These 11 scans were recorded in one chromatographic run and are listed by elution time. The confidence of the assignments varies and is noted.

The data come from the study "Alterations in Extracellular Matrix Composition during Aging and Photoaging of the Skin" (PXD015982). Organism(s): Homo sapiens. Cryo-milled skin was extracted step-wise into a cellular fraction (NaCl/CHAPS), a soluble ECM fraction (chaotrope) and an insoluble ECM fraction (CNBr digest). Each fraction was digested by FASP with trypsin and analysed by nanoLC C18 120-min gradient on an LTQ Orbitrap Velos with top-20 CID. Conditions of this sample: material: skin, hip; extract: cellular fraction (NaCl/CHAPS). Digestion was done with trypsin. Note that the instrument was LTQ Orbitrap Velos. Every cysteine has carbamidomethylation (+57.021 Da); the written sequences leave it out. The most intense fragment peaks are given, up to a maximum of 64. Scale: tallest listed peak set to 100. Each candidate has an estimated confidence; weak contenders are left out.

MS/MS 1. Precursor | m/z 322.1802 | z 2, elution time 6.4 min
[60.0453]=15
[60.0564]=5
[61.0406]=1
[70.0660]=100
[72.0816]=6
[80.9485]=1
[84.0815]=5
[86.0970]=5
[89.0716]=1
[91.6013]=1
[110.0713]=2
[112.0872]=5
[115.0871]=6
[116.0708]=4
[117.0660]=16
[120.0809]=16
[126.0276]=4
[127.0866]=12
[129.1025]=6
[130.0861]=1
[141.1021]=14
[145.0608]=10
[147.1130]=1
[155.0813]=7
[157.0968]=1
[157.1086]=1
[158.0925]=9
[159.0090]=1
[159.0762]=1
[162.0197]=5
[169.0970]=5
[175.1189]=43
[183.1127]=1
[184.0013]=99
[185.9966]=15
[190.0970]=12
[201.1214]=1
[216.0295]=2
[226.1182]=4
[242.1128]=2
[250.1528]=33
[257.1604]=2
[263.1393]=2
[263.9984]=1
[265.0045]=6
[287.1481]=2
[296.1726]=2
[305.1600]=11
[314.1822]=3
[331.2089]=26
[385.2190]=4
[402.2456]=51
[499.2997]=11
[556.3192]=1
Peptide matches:
1. SGPAVGR, good, 90%
2. SGPAGVR, speculative, 5%
Two adjacent residues could be the other way round.
Assignments (first sequence):
[60.0453]=15 a1
[60.0564]=5 ?
[61.0406]=1 ?
[70.0660]=100 immonium P
[72.0816]=6 immonium V
[80.9485]=1 ?
[84.0815]=5 ?
[86.0970]=5 ?
[89.0716]=1 ?
[91.6013]=1 ?
[110.0713]=2 ?
[112.0872]=5 immonium R-NH3
[115.0871]=6 ?
[116.0708]=4 ?
[117.0660]=16 a2
[120.0809]=16 ?
[126.0276]=4 ?
[127.0866]=12 GP-CO internal
[129.1025]=6 VG-CO internal
[130.0861]=1 ?
[141.1021]=14 PA-CO internal
[145.0608]=10 b2
[147.1130]=1 ?
[155.0813]=7 GP internal
[157.0968]=1 VG internal
[157.1086]=1 y1-H2O
[158.0925]=9 y1-NH3
[159.0090]=1 ?
[159.0762]=1 ?
[162.0197]=5 ?
[169.0970]=5 PA internal
[175.1189]=43 y1
[183.1127]=1 ?
[184.0013]=99 ?
[185.9966]=15 ?
[190.0970]=12 ?
[201.1214]=1 ?
[216.0295]=2 ?
[226.1182]=4 GPA internal
[242.1128]=2 b3
[250.1528]=33 y5(2+)
[257.1604]=2 ?
[263.1393]=2 ?
[263.9984]=1 ?
[265.0045]=6 ?
[287.1481]=2 ?
[296.1726]=2 ?
[305.1600]=11 ?
[314.1822]=3 y3-NH3
[331.2089]=26 y3
[385.2190]=4 y4-NH3
[402.2456]=51 y4
[499.2997]=11 y5
[556.3192]=1 y6

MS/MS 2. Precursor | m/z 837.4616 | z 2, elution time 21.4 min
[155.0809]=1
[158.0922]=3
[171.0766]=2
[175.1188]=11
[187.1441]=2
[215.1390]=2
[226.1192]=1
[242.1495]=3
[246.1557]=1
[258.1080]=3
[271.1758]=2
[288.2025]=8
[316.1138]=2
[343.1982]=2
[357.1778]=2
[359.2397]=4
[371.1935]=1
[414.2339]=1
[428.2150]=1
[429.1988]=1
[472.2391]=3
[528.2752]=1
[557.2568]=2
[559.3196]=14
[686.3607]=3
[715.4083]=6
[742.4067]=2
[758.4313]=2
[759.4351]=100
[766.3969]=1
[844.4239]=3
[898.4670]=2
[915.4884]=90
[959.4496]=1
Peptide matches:
1. QLEMSAEAERLKLR, speculative, 25%
2. GAPVSVYQLVVKEER, speculative, 10%
More than one peptide fits the precursor and some of the fragments.
Assignments (first sequence):
[155.0809]=1 ?
[158.0922]=3 y1-NH3
[171.0766]=2 ?
[175.1188]=11 y1
[187.1441]=2 ?
[215.1390]=2 ?
[226.1192]=1 ?
[242.1495]=3 b2
[246.1557]=1 ?
[258.1080]=3 ?
[271.1758]=2 y2-NH3
[288.2025]=8 y2
[316.1138]=2 ?
[343.1982]=2 a3
[357.1778]=2 ?
[359.2397]=4 ?
[371.1935]=1 b3
[414.2339]=1 ?
[428.2150]=1 ?
[429.1988]=1 ?
[472.2391]=3 ?
[528.2752]=1 ?
[557.2568]=2 ?
[559.3196]=14 ?
[686.3607]=3 ?
[715.4083]=6 ?
[742.4067]=2 ?
[758.4313]=2 ?
[759.4351]=100 ?
[766.3969]=1 ?
[844.4239]=3 ?
[898.4670]=2 ?
[915.4884]=90 ?
[959.4496]=1 ?

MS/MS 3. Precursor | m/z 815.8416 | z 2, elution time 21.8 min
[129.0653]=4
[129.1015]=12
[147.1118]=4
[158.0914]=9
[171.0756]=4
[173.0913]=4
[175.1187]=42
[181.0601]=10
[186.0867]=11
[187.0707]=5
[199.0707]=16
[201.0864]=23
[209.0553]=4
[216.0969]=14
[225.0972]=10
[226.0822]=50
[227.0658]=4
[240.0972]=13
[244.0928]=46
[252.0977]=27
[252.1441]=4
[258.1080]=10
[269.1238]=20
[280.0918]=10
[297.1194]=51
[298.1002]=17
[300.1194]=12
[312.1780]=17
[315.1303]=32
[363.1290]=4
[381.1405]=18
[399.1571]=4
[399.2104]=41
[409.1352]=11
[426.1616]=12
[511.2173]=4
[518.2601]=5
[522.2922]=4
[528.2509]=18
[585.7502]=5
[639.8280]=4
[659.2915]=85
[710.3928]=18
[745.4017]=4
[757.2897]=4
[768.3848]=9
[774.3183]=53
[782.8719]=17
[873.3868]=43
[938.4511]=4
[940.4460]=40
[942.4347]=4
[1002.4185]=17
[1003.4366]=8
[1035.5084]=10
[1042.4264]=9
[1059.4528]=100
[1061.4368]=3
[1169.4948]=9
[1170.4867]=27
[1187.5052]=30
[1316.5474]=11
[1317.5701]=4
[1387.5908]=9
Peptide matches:
1. ENAEQGEVDMESHR, firm, 99%
Assignments:
[129.0653]=4 ?
[129.1015]=12 ?
[147.1118]=4 ?
[158.0914]=9 y1-NH3
[171.0756]=4 ?
[173.0913]=4 AE-CO internal
[175.1187]=42 y1
[181.0601]=10 ?
[186.0867]=11 NA internal
[187.0707]=5 GE internal
[199.0707]=16 ?
[201.0864]=23 AE internal
[209.0553]=4 ?
[216.0969]=14 a2
[225.0972]=10 SH internal
[226.0822]=50 b2-H2O
[227.0658]=4 b2-NH3
[240.0972]=13 EQ-H2O internal
[244.0928]=46 b2
[252.0977]=27 ?
[252.1441]=4 ?
[258.1080]=10 EQ internal
[269.1238]=20 ?
[280.0918]=10 ?
[297.1194]=51 b3-H2O
[298.1002]=17 b3-NH3
[300.1194]=12 ?
[312.1780]=17 y2
[315.1303]=32 b3
[363.1290]=4 ?
[381.1405]=18 ?
[399.1571]=4 ?
[399.2104]=41 y3
[409.1352]=11 ?
[426.1616]=12 b4-H2O
[511.2173]=4 ?
[518.2601]=5 ?
[522.2922]=4 ?
[528.2509]=18 y4
[585.7502]=5 y10-NH3(2+)
[639.8280]=4 ?
[659.2915]=85 y5
[710.3928]=18 ?
[745.4017]=4 ?
[757.2897]=4 y6-NH3
[768.3848]=9 ?
[774.3183]=53 y6
[782.8719]=17 ?
[873.3868]=43 y7
[938.4511]=4 ?
[940.4460]=40 ?
[942.4347]=4 ?
[1002.4185]=17 y8
[1003.4366]=8 ?
[1035.5084]=10 ?
[1042.4264]=9 y9-NH3
[1059.4528]=100 y9
[1061.4368]=3 ?
[1169.4948]=9 y10-H2O
[1170.4867]=27 y10-NH3
[1187.5052]=30 y10
[1316.5474]=11 y11
[1317.5701]=4 ?
[1387.5908]=9 y12

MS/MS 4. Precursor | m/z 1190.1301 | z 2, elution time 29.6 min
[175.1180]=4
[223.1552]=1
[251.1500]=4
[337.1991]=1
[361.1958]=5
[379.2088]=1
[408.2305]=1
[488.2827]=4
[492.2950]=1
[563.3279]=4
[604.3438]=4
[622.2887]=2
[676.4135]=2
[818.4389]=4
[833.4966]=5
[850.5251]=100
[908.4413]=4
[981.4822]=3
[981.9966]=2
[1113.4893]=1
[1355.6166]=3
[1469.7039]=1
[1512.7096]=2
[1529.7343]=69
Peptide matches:
1. RLEAAFRSTPPGMDLSLAPPPR, tentative, 40%
Assignments:
[175.1180]=4 y1
[223.1552]=1 ?
[251.1500]=4 ?
[337.1991]=1 ?
[361.1958]=5 ?
[379.2088]=1 ?
[408.2305]=1 ?
[488.2827]=4 ?
[492.2950]=1 ?
[563.3279]=4 ?
[604.3438]=4 ?
[622.2887]=2 ?
[676.4135]=2 ?
[818.4389]=4 ?
[833.4966]=5 y8-NH3
[850.5251]=100 y8
[908.4413]=4 ?
[981.4822]=3 ?
[981.9966]=2 y19-H2O(2+)
[1113.4893]=1 ?
[1355.6166]=3 ?
[1469.7039]=1 ?
[1512.7096]=2 b14-NH3
[1529.7343]=69 b14

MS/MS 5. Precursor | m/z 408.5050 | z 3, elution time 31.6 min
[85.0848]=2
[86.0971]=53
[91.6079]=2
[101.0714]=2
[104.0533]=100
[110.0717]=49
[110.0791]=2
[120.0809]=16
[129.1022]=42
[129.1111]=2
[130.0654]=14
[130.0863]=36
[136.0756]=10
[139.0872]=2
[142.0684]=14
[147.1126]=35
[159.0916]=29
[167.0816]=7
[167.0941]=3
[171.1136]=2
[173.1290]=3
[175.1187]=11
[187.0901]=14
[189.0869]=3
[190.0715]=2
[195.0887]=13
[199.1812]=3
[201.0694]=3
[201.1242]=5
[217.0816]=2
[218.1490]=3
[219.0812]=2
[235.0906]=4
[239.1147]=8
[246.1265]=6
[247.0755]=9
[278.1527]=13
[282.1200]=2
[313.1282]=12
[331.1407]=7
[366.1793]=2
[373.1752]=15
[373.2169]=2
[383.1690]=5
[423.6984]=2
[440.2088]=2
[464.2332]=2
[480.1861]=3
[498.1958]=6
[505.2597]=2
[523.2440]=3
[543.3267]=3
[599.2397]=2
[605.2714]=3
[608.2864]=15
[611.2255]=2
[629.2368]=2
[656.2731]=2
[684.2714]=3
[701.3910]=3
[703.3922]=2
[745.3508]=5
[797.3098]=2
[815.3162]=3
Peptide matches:
1. MMDTHGSWMK, firm, 98%
Assignments:
[85.0848]=2 ?
[86.0971]=53 ?
[91.6079]=2 ?
[101.0714]=2 ?
[104.0533]=100 immonium M
[110.0717]=49 immonium H
[110.0791]=2 ?
[120.0809]=16 ?
[129.1022]=42 y1-H2O
[129.1111]=2 ?
[130.0654]=14 ?
[130.0863]=36 y1-NH3
[136.0756]=10 ?
[139.0872]=2 ?
[142.0684]=14 ?
[147.1126]=35 y1
[159.0916]=29 immonium W
[167.0816]=7 ?
[167.0941]=3 HG-CO internal
[171.1136]=2 ?
[173.1290]=3 ?
[175.1187]=11 ?
[187.0901]=14 ?
[189.0869]=3 DT-CO internal
[190.0715]=2 ?
[195.0887]=13 HG internal
[199.1812]=3 ?
[201.0694]=3 ?
[201.1242]=5 ?
[217.0816]=2 DT internal
[218.1490]=3 ?
[219.0812]=2 MD-CO internal
[235.0906]=4 a2
[239.1147]=8 TH internal
[246.1265]=6 ?
[247.0755]=9 MD internal
[278.1527]=13 y2
[282.1200]=2 HGS internal
[313.1282]=12 GSW-H2O internal
[331.1407]=7 GSW internal
[366.1793]=2 ?
[373.1752]=15 y6(2+)
[373.2169]=2 ?
[383.1690]=5 THGS internal
[423.6984]=2 y7(2+)
[440.2088]=2 ?
[464.2332]=2 y3
[480.1861]=3 ?
[498.1958]=6 ?
[505.2597]=2 ?
[523.2440]=3 ?
[543.3267]=3 ?
[599.2397]=2 ?
[605.2714]=3 ?
[608.2864]=15 y5
[611.2255]=2 ?
[629.2368]=2 ?
[656.2731]=2 ?
[684.2714]=3 ?
[701.3910]=3 ?
[703.3922]=2 ?
[745.3508]=5 y6
[797.3098]=2 ?
[815.3162]=3 ?

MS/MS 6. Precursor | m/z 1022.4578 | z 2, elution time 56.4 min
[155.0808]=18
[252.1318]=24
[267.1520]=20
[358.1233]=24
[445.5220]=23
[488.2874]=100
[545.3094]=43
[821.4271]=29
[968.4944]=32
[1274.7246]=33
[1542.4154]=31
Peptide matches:
1. LATGSDDNCAAFFEGPPFK, tentative, 60%
Assignments:
[155.0808]=18 GP internal
[252.1318]=24 GPP internal
[267.1520]=20 ?
[358.1233]=24 ?
[445.5220]=23 ?
[488.2874]=100 y4
[545.3094]=43 y5
[821.4271]=29 y7
[968.4944]=32 y8
[1274.7246]=33 ?
[1542.4154]=31 ?

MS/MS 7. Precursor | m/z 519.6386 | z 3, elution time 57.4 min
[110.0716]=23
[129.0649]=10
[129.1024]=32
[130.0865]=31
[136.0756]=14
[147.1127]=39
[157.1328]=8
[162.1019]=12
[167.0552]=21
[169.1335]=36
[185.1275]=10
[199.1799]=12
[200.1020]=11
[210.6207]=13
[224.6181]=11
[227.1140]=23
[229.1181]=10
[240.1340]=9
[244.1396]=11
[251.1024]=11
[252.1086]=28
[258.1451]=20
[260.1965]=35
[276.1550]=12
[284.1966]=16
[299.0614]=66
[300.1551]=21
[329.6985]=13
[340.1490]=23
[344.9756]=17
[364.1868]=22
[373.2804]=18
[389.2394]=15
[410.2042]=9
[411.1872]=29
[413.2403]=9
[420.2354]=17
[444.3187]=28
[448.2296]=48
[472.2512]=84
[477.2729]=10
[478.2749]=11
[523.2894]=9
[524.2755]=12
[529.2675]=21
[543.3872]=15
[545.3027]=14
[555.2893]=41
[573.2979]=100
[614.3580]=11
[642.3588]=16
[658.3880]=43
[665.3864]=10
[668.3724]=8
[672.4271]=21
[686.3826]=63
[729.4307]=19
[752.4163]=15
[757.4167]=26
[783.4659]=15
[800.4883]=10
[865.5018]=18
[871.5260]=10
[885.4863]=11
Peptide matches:
1. SRLDTLAQEVALLK, firm, 99%
Assignments:
[110.0716]=23 ?
[129.0649]=10 ?
[129.1024]=32 y1-H2O
[130.0865]=31 y1-NH3
[136.0756]=14 ?
[147.1127]=39 y1
[157.1328]=8 LA-CO internal
[162.1019]=12 ?
[167.0552]=21 ?
[169.1335]=36 ?
[185.1275]=10 LA internal
[199.1799]=12 ?
[200.1020]=11 AQ internal
[210.6207]=13 ?
[224.6181]=11 ?
[227.1140]=23 b2-NH3
[229.1181]=10 LD internal
[240.1340]=9 ?
[244.1396]=11 b2
[251.1024]=11 ?
[252.1086]=28 ?
[258.1451]=20 ?
[260.1965]=35 y2
[276.1550]=12 ?
[284.1966]=16 VAL internal
[299.0614]=66 ?
[300.1551]=21 EVA internal
[329.6985]=13 ?
[340.1490]=23 ?
[344.9756]=17 ?
[364.1868]=22 ?
[373.2804]=18 y3
[389.2394]=15 ?
[410.2042]=9 ?
[411.1872]=29 ?
[413.2403]=9 EVAL internal
[420.2354]=17 ?
[444.3187]=28 y4
[448.2296]=48 ?
[472.2512]=84 b4
[477.2729]=10 ?
[478.2749]=11 ?
[523.2894]=9 ?
[524.2755]=12 ?
[529.2675]=21 ?
[543.3872]=15 y5
[545.3027]=14 a5
[555.2893]=41 b5-H2O
[573.2979]=100 b5
[614.3580]=11 ?
[642.3588]=16 ?
[658.3880]=43 a6
[665.3864]=10 ?
[668.3724]=8 b6-H2O
[672.4271]=21 y6
[686.3826]=63 b6
[729.4307]=19 ?
[752.4163]=15 ?
[757.4167]=26 b7
[783.4659]=15 y7-NH3
[800.4883]=10 y7
[865.5018]=18 ?
[871.5260]=10 y8
[885.4863]=11 b8
Likely interfering peptide: GAPVGGHILSYLLEK/3 at m/z 518.63, with b2 129.0649, y2 276.1550, y3 389.2394, y5 665.3864, y6 752.4163, y7 865.5018

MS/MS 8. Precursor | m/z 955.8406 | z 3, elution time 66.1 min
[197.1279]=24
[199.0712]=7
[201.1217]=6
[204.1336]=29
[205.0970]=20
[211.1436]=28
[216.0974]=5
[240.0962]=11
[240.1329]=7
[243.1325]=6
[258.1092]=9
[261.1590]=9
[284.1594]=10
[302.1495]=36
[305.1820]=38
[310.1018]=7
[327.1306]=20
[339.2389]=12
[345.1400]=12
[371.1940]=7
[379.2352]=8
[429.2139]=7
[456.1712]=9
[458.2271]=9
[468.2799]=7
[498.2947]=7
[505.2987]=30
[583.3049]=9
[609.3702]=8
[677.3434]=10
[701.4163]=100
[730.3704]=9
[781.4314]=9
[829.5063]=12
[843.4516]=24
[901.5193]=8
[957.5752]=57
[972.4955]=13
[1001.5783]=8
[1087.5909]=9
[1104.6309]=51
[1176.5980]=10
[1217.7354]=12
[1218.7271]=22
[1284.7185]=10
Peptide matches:
1. GFPIKEDFLEQSEQLFGAKPVSLTGK, good, 90%
Assignments:
[197.1279]=24 PV internal
[199.0712]=7 ?
[201.1217]=6 y4-NH3(2+)
[204.1336]=29 y2
[205.0970]=20 b2
[211.1436]=28 PI internal
[216.0974]=5 QS internal
[240.0962]=11 EQ-H2O internal
[240.1329]=7 ?
[243.1325]=6 LE internal
[258.1092]=9 EQ internal
[261.1590]=9 FL internal
[284.1594]=10 PVS internal
[302.1495]=36 b3
[305.1820]=38 y3
[310.1018]=7 ?
[327.1306]=20 EQS-H2O internal
[339.2389]=12 PIK internal
[345.1400]=12 EQS internal
[371.1940]=7 LEQ internal
[379.2352]=8 ?
[429.2139]=7 ?
[456.1712]=9 ?
[458.2271]=9 LEQS internal
[468.2799]=7 PIKE internal
[498.2947]=7 PVSLT internal
[505.2987]=30 y5
[583.3049]=9 PIKED internal
[609.3702]=8 y12(2+)
[677.3434]=10 ?
[701.4163]=100 y7
[730.3704]=9 ?
[781.4314]=9 y15(2+)
[829.5063]=12 y8
[843.4516]=24 ?
[901.5193]=8 ?
[957.5752]=57 y10
[972.4955]=13 ?
[1001.5783]=8 ?
[1087.5909]=9 ?
[1104.6309]=51 y11
[1176.5980]=10 b10
[1217.7354]=12 y12
[1218.7271]=22 ?
[1284.7185]=10 ?

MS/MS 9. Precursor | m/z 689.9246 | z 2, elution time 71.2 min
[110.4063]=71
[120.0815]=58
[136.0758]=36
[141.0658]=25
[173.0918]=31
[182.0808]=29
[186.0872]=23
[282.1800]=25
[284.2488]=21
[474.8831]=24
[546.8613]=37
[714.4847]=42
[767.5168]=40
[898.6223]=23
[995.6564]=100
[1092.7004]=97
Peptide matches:
1. GGATPPALLLLLSR, good, 90%
Assignments:
[110.4063]=71 ?
[120.0815]=58 ?
[136.0758]=36 ?
[141.0658]=25 ?
[173.0918]=31 AT internal
[182.0808]=29 ?
[186.0872]=23 b3
[282.1800]=25 PAL internal
[284.2488]=21 ?
[474.8831]=24 ?
[546.8613]=37 y10(2+)
[714.4847]=42 y6
[767.5168]=40 ?
[898.6223]=23 y8
[995.6564]=100 y9
[1092.7004]=97 y10

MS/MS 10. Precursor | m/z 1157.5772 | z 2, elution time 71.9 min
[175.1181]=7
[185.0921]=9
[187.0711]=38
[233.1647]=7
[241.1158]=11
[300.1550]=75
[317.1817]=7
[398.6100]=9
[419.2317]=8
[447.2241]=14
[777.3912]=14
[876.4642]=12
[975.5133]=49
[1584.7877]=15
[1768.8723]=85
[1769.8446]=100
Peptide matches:
1. GELFVPSPSYFDVVYLNPDR, good, 90%
Assignments:
[175.1181]=7 y1
[185.0921]=9 PS internal
[187.0711]=38 b2
[233.1647]=7 ?
[241.1158]=11 ?
[300.1550]=75 b3
[317.1817]=7 ?
[398.6100]=9 ?
[419.2317]=8 a4
[447.2241]=14 b4
[777.3912]=14 y6
[876.4642]=12 y7
[975.5133]=49 y8
[1584.7877]=15 y13
[1768.8723]=85 y15
[1769.8446]=100 ?

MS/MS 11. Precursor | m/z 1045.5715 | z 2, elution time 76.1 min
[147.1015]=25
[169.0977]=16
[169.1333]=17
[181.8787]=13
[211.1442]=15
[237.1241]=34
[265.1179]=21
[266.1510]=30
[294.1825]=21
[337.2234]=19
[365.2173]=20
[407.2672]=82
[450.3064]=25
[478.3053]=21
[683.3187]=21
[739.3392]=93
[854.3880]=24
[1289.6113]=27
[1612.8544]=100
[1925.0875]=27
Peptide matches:
1. APPVLPLLGPLAPDAWFCR, good, 90%
Assignments:
[147.1015]=25 ?
[169.0977]=16 b2
[169.1333]=17 ?
[181.8787]=13 ?
[211.1442]=15 LP internal
[237.1241]=34 ?
[265.1179]=21 ?
[266.1510]=30 b3
[294.1825]=21 PPV internal
[337.2234]=19 a4
[365.2173]=20 b4
[407.2672]=82 PPVL internal
[450.3064]=25 a5
[478.3053]=21 b5
[683.3187]=21 ?
[739.3392]=93 y5
[854.3880]=24 ?
[1289.6113]=27 y11
[1612.8544]=100 y14
[1925.0875]=27 ?